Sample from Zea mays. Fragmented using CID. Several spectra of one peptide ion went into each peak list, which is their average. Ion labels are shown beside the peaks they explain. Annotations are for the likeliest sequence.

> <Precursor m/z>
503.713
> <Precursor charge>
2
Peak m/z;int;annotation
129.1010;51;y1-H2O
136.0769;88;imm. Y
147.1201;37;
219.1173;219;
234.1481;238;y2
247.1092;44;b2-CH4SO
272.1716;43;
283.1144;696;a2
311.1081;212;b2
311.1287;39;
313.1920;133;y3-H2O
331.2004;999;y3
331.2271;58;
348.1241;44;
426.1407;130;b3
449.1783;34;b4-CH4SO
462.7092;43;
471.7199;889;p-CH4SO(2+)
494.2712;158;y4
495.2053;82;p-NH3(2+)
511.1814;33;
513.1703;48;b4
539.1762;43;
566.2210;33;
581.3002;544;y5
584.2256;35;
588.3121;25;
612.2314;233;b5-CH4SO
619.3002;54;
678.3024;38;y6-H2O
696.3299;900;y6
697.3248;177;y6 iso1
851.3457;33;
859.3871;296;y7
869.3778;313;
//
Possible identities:
#1 M[+15.9949]YDSYPSK (0.99)
PTMs: oxidation on M1
Matched intensity: 85%
Order taken from the database: S7-K8